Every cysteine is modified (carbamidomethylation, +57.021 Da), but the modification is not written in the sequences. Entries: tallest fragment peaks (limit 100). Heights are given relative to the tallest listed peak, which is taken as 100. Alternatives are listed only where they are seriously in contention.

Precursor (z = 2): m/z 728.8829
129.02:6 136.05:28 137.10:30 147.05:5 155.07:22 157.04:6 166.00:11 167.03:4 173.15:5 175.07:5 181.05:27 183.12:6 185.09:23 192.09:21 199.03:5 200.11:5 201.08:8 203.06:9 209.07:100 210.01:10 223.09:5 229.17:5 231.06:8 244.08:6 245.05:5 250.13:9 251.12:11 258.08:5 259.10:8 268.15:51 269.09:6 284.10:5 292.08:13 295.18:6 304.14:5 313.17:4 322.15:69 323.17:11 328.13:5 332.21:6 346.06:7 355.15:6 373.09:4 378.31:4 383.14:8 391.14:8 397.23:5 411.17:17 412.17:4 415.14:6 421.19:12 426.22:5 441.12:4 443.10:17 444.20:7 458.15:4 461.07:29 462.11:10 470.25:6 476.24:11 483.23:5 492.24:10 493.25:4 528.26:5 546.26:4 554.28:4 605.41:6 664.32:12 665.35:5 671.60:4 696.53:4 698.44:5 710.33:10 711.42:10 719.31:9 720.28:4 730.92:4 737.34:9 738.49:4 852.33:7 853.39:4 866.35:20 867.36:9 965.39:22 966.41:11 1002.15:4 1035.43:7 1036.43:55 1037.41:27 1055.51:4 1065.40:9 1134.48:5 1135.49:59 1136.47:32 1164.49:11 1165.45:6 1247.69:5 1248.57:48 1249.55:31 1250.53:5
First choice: AHLVAVFNEYQR(+10) 99%
PTMs: a heavy SILAC label on R12
Molecular formula: C60[13C]6H99N15[15N]4O18
Monoisotopic mass: 1455.7498 Da
Matched intensity: 52%
Protein: Annexin A11 (ANXA11, P50995)
Protein positions: 389-400
Protein's organism: Homo sapiens
Stretches of unproven order: A1-H2
Fragment ions: 136.05 [immonium Y], 181.05 [a2], 185.09 [y1], 209.07 [b2], 295.18 [y2-18], 304.14 [b3-18], 313.17 [y2], 322.15 [b3], 421.19 [b4], 458.15 [y3-18], 476.24 [y3], 492.24 [b5], 493.25 [b5 13C], 710.33 [a7], 719.31 [y5], 852.33 [b8], 853.39 [b8 13C], 866.35 [y6], 867.36 [y6 13C], 965.39 [y7], 966.41 [y7 13C], 1036.43 [y8], 1037.41 [y8 13C], 1135.49 [y9], 1136.47 [y9 13C], 1248.57 [y10], 1249.55 [y10 13C]

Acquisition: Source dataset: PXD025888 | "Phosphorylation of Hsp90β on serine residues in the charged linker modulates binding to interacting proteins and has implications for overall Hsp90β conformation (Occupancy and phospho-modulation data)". The specimen is from Homo sapiens. Tandem mass spectra were obtained on Orbitrap Fusion. Fragments were measured at unit resolution, so match them within 0.5 m/z.